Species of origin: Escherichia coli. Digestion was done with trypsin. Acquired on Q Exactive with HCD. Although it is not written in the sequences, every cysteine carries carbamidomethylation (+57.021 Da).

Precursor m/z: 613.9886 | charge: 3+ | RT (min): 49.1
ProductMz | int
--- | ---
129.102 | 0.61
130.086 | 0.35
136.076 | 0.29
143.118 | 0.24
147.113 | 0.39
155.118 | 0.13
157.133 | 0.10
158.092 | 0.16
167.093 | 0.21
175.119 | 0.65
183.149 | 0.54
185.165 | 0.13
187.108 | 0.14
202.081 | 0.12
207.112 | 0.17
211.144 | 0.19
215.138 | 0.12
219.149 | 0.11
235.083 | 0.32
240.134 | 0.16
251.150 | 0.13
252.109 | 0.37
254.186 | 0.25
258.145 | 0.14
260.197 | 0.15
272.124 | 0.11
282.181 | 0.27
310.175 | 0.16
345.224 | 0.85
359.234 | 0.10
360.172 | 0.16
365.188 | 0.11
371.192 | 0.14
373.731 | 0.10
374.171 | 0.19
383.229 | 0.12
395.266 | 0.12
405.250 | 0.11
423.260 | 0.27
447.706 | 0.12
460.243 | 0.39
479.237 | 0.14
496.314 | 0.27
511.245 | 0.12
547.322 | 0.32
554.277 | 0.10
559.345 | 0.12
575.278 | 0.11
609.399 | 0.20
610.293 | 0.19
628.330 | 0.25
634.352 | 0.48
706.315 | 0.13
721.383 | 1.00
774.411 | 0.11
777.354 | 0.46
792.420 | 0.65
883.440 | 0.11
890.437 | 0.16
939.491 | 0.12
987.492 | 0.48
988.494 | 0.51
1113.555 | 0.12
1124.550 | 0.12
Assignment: EKGVDVVSSFASSSTLAR
Posterior probability: 99%
Also possible: n/a
Mods: none
Chemical formula: C78H130N22O29
Calculated monoisotopic mass: 1838.9374 Da
Precursor mass error: +3.6 ppm
Protein match: Molybdate-binding protein ModA (modA, P37329)
Residues: 51-68
Protein's organism: Escherichia coli
Observed mass: 1838.944 Da
Assigned peaks: 721.38 = y(7), 175.12 = y(1), 792.42 = y(8), 634.35 = y(6), 547.32 = y(5), 628.33 = b(6), 158.09 = y(1)-NH3, 240.13 = b(2)-H2O, 258.15 = b(2), 371.19 = internal GVDV, 939.49 = y(9), 1113.56 = y(11), 774.41 = y(8)-H2O, 272.12 = internal GVD